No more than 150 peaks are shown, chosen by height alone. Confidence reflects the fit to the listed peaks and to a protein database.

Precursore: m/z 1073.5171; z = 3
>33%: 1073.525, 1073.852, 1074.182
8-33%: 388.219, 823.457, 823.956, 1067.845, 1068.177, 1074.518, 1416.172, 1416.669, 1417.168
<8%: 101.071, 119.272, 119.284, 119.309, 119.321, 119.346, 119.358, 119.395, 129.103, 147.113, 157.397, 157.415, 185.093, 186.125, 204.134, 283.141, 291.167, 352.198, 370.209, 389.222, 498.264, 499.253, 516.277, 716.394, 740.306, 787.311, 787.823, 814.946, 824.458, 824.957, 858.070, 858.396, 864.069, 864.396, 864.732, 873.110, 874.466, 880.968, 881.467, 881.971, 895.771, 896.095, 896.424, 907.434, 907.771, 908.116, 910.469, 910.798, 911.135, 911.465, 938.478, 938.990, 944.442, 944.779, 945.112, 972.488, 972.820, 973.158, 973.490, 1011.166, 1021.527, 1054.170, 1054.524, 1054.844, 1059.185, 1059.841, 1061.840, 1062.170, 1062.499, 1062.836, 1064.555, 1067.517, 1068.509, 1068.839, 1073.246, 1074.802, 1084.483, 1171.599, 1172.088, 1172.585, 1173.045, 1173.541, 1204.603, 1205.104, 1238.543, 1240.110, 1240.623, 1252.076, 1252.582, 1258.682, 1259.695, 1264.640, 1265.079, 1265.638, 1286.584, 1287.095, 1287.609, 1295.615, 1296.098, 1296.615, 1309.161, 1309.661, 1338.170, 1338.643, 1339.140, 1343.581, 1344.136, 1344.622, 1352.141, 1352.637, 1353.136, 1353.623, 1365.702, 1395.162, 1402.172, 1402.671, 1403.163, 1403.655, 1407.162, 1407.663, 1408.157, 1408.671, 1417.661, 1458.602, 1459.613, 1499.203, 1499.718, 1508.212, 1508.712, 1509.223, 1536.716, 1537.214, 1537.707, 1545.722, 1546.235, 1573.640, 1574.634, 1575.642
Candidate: GMDADLHANFRDDDIRLNQFSASLQPSGK
ID confidence: 0.99
PTMs: none; Precursor error: +2.6 ppm; Bonds covered: 14 of 28; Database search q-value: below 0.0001; Precursor neutral mass: 3217.529 Da
Annotated peaks: 147.113 (y1), 204.134 (y2), 291.167 (y3), 388.219 (y4), 516.277 (y5), 716.394 (y7), 874.466 (y9), 1021.527 (y10), 823.457 (y15++), 880.968 (y16++), 938.478 (y17++), 1204.603 (y21++), 1240.110 (y22++), 972.488 (y26+++), 740.306 (b7), 1343.581 (b12), 1458.602 (b13), 1573.640 (b14), 787.311 (b14++), 1173.045 (b20++), 1252.076 (b22++), 1352.141 (b24++), 1416.172 (b25++), 1508.212 (b27++), 1536.716 (b28++), 129.103 (y1-H2O), 186.125 (y2-H2O), 370.209 (y4-H2O), 498.264 (y5-H2O), 499.253 (y5-NH3), 814.946 (y15-NH3++), 1286.584 (b23-H2O++), 1407.162 (b25-H2O++), 1499.203 (b27-H2O++), 1067.517 (prec-H2O+++), 1067.845 (prec-NH3+++), 185.093 (internal PS), 101.071 (Imm-Q), 389.222 (y4 isotope), 823.956 (y15++ isotope), 824.458 (y15++ 2nd isotope), 824.957 (y15++ 3rd isotope), 881.467 (y16++ isotope), 881.971 (y16++ 2nd isotope), 972.820 (y26+++ isotope), 973.158 (y26+++ 2nd isotope), 973.490 (y26+++ 3rd isotope), 1068.177 (prec-NH3+++ isotope), 1068.509 (prec-NH3+++ 2nd isotope), 1068.839 (prec-NH3+++ 3rd isotope), 1173.541 (b20++ isotope), 1205.104 (y21++ isotope), 1252.582 (b22++ isotope), 1287.095 (b23-H2O++ isotope), 1352.637 (b24++ isotope), 1353.136 (b24++ 2nd isotope), 1407.663 (b25-H2O++ isotope), 1408.157 (b25-H2O++ 2nd isotope), 1416.669 (b25++ isotope), 1417.168 (b25++ 2nd isotope), 1417.661 (b25++ 3rd isotope), 1459.613 (b13 isotope), 1508.712 (b27++ isotope), 1509.223 (b27++ 2nd isotope), 1537.214 (b28++ isotope), 1537.707 (b28++ 2nd isotope), 1574.634 (b14 isotope), 1575.642 (b14 2nd isotope)

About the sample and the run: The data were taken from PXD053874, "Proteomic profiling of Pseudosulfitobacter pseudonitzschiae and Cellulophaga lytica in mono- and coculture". Organisms in this study: Cellulophaga lytica and Pseudosulfitobacter pseudonitzschiae. The study examines how coculture on agar affects the proteomes of the marine bacteria Pseudosulfitobacter pseudonitzschiae SW and Cellulophaga lytica PlyA2, which interact through microbial hitchhiking. Monocultures of each strain and cocultures were grown on rich marine agar, with four biological replicate plates per condition, and analysed by label-free shotgun proteomics. Digestion enzyme: trypsin. Instrument and fragmentation method: Orbitrap Exploris 480, HCD.